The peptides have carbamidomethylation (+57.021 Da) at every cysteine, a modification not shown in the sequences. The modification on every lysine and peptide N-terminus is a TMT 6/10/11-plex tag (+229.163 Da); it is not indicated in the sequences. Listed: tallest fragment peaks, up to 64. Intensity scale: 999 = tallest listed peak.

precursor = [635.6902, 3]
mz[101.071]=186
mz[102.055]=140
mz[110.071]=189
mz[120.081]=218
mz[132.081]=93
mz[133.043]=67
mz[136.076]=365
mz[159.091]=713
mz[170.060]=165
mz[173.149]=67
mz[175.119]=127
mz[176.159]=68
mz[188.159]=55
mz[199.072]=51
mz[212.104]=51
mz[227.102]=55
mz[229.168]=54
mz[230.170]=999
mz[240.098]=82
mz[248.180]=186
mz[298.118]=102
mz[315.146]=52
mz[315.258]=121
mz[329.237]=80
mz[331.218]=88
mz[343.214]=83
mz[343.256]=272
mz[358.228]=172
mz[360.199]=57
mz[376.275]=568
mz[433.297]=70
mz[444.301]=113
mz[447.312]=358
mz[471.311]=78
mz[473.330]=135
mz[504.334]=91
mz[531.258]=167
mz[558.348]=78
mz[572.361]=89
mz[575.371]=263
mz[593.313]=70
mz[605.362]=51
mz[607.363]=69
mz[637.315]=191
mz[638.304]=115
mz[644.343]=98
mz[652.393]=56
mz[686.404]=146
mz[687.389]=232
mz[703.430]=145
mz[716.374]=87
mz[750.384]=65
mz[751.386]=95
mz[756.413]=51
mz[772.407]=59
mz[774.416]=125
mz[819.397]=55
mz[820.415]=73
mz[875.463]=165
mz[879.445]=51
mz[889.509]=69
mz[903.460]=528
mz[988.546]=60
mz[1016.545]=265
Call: TIQDSEIWQQAK
Match confidence: 0.99
Not ruled out: -
Modified residues: only the fixed ones
Backbone bonds with an ion: 11 of 11
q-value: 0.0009
Measured neutral mass: 1904.049 Da
Assignments:
mz[101.071]=186 (imm. Q)
mz[102.055]=140 (imm. E)
mz[110.071]=189 (?)
mz[120.081]=218 (?)
mz[132.081]=93 (?)
mz[133.043]=67 (?)
mz[136.076]=365 (?)
mz[159.091]=713 (imm. W)
mz[170.060]=165 (?)
mz[173.149]=67 (?)
mz[175.119]=127 (?)
mz[176.159]=68 (?)
mz[188.159]=55 (?)
mz[199.072]=51 (?)
mz[212.104]=51 (?)
mz[227.102]=55 (?)
mz[229.168]=54 (?)
mz[230.170]=999 (whole tag)
mz[240.098]=82 (?)
mz[248.180]=186 (?)
mz[298.118]=102 (?)
mz[315.146]=52 (?)
mz[315.258]=121 (?)
mz[329.237]=80 (?)
mz[331.218]=88 (b1)
mz[343.214]=83 (?)
mz[343.256]=272 (?)
mz[358.228]=172 (?)
mz[360.199]=57 (?)
mz[376.275]=568 (y1)
mz[433.297]=70 (?)
mz[444.301]=113 (b2)
mz[447.312]=358 (y2)
mz[471.311]=78 (?)
mz[473.330]=135 (?)
mz[504.334]=91 (?)
mz[531.258]=167 (?)
mz[558.348]=78 (y3-NH3)
mz[572.361]=89 (b3)
mz[575.371]=263 (y3)
mz[593.313]=70 (?)
mz[605.362]=51 (?)
mz[607.363]=69 (?)
mz[637.315]=191 (?)
mz[638.304]=115 (?)
mz[644.343]=98 (?)
mz[652.393]=56 (?)
mz[686.404]=146 (y4-NH3)
mz[687.389]=232 (b4)
mz[703.430]=145 (y4)
mz[716.374]=87 (?)
mz[750.384]=65 (?)
mz[751.386]=95 (?)
mz[756.413]=51 (b5-H2O)
mz[772.407]=59 (?)
mz[774.416]=125 (b5)
mz[819.397]=55 (?)
mz[820.415]=73 (?)
mz[875.463]=165 (a6)
mz[879.445]=51 (?)
mz[889.509]=69 (y5)
mz[903.460]=528 (b6)
mz[988.546]=60 (a7)
mz[1016.545]=265 (b7)

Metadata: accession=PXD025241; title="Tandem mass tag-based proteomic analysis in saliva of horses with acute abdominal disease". In terms of species, the sample is from Equus caballus. Sample details: material: saliva; mixed conditions: acute abdominal disease and healthy horses with pooled internal standard. Enzyme used for proteolysis: trypsin. Analysis was carried out on Q Exactive Plus.